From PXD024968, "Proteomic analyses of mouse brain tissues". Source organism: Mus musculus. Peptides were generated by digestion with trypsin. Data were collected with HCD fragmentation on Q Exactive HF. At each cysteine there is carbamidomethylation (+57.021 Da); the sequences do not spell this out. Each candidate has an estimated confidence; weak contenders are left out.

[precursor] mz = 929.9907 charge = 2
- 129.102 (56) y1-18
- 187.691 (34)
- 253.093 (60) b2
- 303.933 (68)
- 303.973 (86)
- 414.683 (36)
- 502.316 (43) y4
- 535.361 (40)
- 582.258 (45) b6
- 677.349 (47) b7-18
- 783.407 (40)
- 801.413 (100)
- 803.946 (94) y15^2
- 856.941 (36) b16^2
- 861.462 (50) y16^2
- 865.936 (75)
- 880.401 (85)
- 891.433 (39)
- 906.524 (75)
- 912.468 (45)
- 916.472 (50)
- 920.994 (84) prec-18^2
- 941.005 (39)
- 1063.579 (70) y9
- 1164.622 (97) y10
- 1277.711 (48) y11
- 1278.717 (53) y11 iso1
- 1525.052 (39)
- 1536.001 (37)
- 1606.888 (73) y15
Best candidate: HDGGSKITGYVIEAQRK (prob. 90%)
Modified residues: none
Theoretical neutral mass: 1857.9697 Da
Error: -1.5 ppm
Explained intensity: 49%
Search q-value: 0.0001
Species: Mus musculus